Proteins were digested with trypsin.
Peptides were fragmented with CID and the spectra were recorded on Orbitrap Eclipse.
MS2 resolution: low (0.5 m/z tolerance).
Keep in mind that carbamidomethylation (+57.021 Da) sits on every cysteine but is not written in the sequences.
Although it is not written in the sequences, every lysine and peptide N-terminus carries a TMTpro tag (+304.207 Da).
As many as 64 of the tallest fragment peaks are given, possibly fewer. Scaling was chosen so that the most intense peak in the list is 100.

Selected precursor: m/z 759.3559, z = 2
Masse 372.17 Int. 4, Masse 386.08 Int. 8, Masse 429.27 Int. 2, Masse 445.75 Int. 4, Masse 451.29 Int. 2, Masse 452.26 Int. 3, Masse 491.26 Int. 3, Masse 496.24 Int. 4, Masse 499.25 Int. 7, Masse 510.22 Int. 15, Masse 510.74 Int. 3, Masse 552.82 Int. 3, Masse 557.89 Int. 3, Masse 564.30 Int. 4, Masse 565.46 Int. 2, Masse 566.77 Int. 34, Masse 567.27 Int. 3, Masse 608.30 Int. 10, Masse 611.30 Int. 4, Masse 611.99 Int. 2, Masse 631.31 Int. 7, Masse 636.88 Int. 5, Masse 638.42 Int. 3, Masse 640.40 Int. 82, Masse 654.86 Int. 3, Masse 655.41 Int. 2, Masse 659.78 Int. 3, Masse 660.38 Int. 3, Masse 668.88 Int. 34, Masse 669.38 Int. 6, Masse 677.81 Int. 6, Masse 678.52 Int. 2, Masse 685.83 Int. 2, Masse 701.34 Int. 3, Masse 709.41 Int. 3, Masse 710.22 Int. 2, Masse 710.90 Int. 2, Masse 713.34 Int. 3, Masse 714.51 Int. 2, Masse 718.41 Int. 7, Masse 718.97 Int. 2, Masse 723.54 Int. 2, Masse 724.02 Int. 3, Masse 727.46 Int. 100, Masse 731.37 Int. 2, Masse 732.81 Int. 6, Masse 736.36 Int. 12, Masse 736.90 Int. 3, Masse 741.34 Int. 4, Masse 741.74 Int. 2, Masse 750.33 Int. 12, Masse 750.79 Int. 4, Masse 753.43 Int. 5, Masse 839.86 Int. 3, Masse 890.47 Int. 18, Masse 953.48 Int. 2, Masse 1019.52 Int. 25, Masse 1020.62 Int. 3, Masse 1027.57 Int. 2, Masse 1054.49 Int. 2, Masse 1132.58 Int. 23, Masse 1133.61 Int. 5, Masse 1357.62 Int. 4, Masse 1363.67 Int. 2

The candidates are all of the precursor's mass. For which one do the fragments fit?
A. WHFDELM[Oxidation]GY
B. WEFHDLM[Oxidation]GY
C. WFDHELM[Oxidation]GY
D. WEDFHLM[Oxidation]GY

WFDHELM[Oxidation]GY, labeled C. b and y ion matches: 12 for A, 11 for B, 14 for C and 10 for D.

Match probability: 99%
Peak labels: 386.08 y3, 491.26 b1, 499.25 y4, 510.22 b5++, 566.77 b6++, 638.42 b2, 640.40 b7++, 668.88 b8++, 736.36 b3-NH3, 750.33 precursor-H2O++, 753.43 b3, 890.47 b4, 1019.52 b5, 1020.62 b5 13C, 1027.57 y8, 1132.58 b6, 1133.61 b6 13C